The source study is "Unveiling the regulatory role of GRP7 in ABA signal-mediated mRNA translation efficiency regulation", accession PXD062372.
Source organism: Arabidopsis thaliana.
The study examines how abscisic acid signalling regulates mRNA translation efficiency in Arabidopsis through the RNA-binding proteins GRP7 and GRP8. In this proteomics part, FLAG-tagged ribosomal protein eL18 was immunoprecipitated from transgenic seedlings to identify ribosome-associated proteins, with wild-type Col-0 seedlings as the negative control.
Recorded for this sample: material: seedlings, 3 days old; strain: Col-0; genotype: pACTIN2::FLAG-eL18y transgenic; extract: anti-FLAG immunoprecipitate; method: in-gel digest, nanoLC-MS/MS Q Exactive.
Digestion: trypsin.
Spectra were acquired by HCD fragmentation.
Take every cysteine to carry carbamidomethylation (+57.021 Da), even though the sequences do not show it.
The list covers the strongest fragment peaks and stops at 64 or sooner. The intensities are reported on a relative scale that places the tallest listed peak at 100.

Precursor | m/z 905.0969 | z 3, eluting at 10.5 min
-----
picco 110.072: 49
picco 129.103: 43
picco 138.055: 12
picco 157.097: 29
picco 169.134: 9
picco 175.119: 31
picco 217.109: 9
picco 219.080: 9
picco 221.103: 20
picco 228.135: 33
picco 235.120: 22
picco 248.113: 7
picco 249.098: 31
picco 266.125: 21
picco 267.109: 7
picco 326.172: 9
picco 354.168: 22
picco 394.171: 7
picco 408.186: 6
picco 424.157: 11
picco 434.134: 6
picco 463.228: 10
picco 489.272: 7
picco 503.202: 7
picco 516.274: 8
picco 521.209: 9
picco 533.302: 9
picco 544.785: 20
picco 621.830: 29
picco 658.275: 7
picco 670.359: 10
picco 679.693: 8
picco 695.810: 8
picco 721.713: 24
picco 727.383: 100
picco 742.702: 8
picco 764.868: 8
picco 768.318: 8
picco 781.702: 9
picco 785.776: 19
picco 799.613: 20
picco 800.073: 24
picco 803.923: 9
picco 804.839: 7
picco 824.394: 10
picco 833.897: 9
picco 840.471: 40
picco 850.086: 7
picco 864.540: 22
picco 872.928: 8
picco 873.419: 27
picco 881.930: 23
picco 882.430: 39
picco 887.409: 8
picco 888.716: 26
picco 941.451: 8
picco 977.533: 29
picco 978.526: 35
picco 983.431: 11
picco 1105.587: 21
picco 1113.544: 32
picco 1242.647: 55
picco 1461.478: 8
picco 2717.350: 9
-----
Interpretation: GVAM[Oxidation]NPVEHPHGGGN[Deamidated]HQHIGHASTVR (confidence 85%)
Mods: oxidation on M4 and deamidation on N15; Formula: C113H173N41O36S; Calculated mass: 2712.2688 Da; Explained intensity: 64%; Backbone bonds with an ion: 12 of 25; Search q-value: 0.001; Order not shown by the fragments: G1-V2, M4-H9, P10-H11, G12-N15, A22-V25
Marked peaks:
-----
picco 110.072: 49 <H immonium>
picco 129.103: 43 <a2>
picco 138.055: 12 <?>
picco 157.097: 29 <b2>
picco 169.134: 9 <?>
picco 175.119: 31 <y1>
picco 217.109: 9 <?>
picco 219.080: 9 <internal-AM[Oxidation]>
picco 221.103: 20 <?>
picco 228.135: 33 <b3>
picco 235.120: 22 <internal-HP>
picco 248.113: 7 <?>
picco 249.098: 31 <internal-EH-H2O>
picco 266.125: 21 <internal-HQ>
picco 267.109: 7 <internal-EH>
picco 326.172: 9 <internal-PVE>
picco 354.168: 22 <?>
picco 394.171: 7 <?>
picco 408.186: 6 <?>
picco 424.157: 11 <?>
picco 434.134: 6 <?>
picco 463.228: 10 <internal-PVEH>
picco 489.272: 7 <y9++>
picco 503.202: 7 <?>
picco 516.274: 8 <y5-NH3>
picco 521.209: 9 <internal-PHGGGN[Deamidated]>
picco 533.302: 9 <y5>
picco 544.785: 20 <y10-NH3++>
picco 621.830: 29 <y11++>
picco 658.275: 7 <?>
picco 670.359: 10 <y6>
picco 679.693: 8 <?>
picco 695.810: 8 <?>
picco 721.713: 24 <?>
picco 727.383: 100 <y7>
picco 742.702: 8 <?>
picco 764.868: 8 <y15++>
picco 768.318: 8 <?>
picco 781.702: 9 <?>
picco 785.776: 19 <?>
picco 799.613: 20 <?>
picco 800.073: 24 <?>
picco 803.923: 9 <?>
picco 804.839: 7 <b16++>
picco 824.394: 10 <y16-H2O++>
picco 833.897: 9 <?>
picco 840.471: 40 <y8>
picco 850.086: 7 <?>
picco 864.540: 22 <?>
picco 872.928: 8 <y17-H2O++>
picco 873.419: 27 <y17-NH3++>
picco 881.930: 23 <y17++>
picco 882.430: 39 <y17++ 13C>
picco 887.409: 8 <?>
picco 888.716: 26 <?>
picco 941.451: 8 <y18-H2O++>
picco 977.533: 29 <y9>
picco 978.526: 35 <?>
picco 983.431: 11 <?>
picco 1105.587: 21 <y10>
picco 1113.544: 32 <?>
picco 1242.647: 55 <y11>
picco 1461.478: 8 <?>
picco 2717.350: 9 <?>
-----